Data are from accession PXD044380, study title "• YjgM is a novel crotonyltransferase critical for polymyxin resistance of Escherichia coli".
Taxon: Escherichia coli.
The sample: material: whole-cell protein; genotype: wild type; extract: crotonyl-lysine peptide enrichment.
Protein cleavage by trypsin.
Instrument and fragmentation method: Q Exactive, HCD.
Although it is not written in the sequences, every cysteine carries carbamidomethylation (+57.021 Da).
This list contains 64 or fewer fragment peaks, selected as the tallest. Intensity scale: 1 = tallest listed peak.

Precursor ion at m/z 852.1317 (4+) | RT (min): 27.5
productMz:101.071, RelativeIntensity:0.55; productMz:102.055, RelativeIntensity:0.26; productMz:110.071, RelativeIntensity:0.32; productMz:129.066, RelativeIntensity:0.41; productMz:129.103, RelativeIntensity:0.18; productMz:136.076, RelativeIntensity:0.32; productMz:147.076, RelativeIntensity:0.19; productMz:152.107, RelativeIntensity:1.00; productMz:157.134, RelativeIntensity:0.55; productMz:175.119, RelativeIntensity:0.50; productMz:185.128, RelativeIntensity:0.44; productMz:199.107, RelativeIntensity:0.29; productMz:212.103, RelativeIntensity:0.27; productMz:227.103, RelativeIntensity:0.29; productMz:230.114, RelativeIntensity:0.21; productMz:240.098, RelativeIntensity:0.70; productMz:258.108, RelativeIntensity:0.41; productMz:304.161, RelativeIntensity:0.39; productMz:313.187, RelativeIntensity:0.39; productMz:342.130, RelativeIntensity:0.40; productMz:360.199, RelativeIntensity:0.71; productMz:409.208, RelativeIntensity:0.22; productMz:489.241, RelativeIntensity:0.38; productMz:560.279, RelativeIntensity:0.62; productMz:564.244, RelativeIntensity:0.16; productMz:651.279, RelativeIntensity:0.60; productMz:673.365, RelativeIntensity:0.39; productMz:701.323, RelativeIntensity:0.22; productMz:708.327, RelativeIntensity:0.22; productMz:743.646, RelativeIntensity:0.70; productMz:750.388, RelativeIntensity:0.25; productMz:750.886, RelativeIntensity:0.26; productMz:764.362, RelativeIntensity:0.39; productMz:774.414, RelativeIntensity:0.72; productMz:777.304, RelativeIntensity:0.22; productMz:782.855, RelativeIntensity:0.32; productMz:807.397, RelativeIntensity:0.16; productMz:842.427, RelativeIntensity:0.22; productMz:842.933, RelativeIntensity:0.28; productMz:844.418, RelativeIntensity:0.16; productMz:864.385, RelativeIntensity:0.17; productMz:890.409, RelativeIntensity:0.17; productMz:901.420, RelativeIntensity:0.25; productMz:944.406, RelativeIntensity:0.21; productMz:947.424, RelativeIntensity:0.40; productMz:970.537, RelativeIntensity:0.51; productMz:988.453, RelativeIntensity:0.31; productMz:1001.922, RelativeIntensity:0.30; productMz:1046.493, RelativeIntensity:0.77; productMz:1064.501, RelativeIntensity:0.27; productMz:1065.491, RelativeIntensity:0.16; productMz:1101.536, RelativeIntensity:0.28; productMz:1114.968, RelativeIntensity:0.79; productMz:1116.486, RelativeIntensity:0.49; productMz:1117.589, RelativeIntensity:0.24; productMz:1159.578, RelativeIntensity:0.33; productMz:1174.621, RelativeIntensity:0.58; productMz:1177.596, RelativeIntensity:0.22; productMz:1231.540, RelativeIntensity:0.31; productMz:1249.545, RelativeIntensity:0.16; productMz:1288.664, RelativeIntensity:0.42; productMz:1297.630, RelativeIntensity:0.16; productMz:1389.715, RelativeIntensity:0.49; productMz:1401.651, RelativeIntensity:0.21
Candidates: {"EQVGDEHIGVIPEDCYYK(ac)DQSHLSMEER": "fairly confident, 90%"}
Formula: C144H217N39O53S2
Monoisotopic mass: 3404.4925 Da
Mass error: +1.5 ppm
Explained intensity: 51%
Bonds covered: 17 of 27
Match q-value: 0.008
Species: Escherichia coli
Identified fragments:
101.071 immonium Q
102.055 a1
110.071 immonium H
136.076 immonium Y
175.119 y1
199.107 internal-PE-CO
227.103 internal-PE
230.114 a2
240.098 b2-H2O
258.108 b2
304.161 y2
342.130 internal-PED
564.244 y4
651.279 y5
701.323 y11^2
743.646 y17^3
764.362 y6
782.855 y12^2
864.385 y13^2
890.409 b8-H2O
901.420 y7
944.406 y14^2
947.424 b9-H2O
988.453 y8
1001.922 y15^2
1046.493 b10-H2O
1064.501 b10
1114.968 y17^2
1159.578 b11-H2O
1177.596 b11
1231.540 y10
1249.545 y20^2
1401.651 y11